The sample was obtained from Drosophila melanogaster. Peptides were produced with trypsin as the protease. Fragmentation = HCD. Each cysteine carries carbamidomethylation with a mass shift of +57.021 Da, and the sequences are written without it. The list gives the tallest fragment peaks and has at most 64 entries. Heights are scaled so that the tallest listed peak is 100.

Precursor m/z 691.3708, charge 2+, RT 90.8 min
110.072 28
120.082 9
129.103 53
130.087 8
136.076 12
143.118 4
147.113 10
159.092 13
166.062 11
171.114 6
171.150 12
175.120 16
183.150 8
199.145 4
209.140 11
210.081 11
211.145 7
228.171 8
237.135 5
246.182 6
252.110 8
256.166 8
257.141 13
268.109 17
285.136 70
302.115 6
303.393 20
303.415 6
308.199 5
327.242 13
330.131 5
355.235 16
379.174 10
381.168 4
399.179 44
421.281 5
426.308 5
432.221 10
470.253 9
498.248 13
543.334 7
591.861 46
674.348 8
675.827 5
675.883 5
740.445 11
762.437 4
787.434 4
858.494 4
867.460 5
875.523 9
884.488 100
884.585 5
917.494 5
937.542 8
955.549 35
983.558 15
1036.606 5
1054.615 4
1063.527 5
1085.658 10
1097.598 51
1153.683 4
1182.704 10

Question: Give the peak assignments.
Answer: imm. H (110.072) | imm. F (120.082) | y1 (175.120) | int. PL-CO (183.150) | int. PL (211.145) | int. HN (252.110) | a2 (257.141) | b2 (285.136) | b3-H2O (381.168) | b3 (399.179) | y4 (432.221) | a4 (470.253) | b4 (498.248) | y6 (674.348) | y7 (787.434) | y8-NH3 (867.460) | y8 (884.488) | y9 (983.558) | y10 (1097.598)

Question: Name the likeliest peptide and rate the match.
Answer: FHNVPLLEGAER
Probability: 0.99